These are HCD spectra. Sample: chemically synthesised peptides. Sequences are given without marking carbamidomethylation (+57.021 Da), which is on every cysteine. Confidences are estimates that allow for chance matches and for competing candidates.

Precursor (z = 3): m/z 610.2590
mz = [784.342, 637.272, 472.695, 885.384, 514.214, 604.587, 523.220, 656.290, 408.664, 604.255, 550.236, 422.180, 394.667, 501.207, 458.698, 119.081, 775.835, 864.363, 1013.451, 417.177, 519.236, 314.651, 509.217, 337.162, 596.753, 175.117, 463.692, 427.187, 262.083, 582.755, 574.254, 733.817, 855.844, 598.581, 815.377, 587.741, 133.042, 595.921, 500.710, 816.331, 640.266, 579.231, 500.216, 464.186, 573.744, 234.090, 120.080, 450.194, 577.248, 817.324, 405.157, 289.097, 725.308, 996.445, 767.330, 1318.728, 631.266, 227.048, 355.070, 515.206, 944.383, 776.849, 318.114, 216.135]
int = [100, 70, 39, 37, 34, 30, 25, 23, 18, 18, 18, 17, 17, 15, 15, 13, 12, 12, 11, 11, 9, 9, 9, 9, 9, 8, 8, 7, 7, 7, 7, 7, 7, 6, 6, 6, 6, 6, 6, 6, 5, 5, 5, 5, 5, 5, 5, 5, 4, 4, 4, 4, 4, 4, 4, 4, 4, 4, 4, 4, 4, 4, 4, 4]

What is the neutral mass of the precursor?
1827.755 Da; that is (m/z − 1.00728) times 3.

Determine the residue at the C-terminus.
Arginine, symbol R.

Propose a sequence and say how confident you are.
TCTRHCQTFSQSCR
Confidence: confident, 99%

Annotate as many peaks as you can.
120.080,imm(F)
133.042,imm(C(cam))
175.117,y1
234.090,a2
262.083,b2
289.097,internal CQ
405.157,y3-NH3
408.664,b6 2+
422.180,y3
463.692,b7-H2O 2+
464.186,b7-NH3 2+
472.695,b7 2+
514.214,b8-H2O 2+
519.236,b4
523.220,b8 2+
550.236,y4
587.741,b9-H2O 2+
596.753,b9 2+
604.255,precursor-H2O 3+
604.587,precursor-NH3 3+
631.266,b10-H2O 2+
637.272,y5
640.266,b10 2+
656.290,b5
725.308,y11-NH3 2+
733.817,y11 2+
775.835,y12-NH3 2+
784.342,y6
816.331,b6
855.844,y13-NH3 2+
864.363,y13 2+
885.384,y7
944.383,b7
1013.451,y8

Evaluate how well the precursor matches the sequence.
The error is -0.6 ppm relative to the theoretical m/z of 610.2594.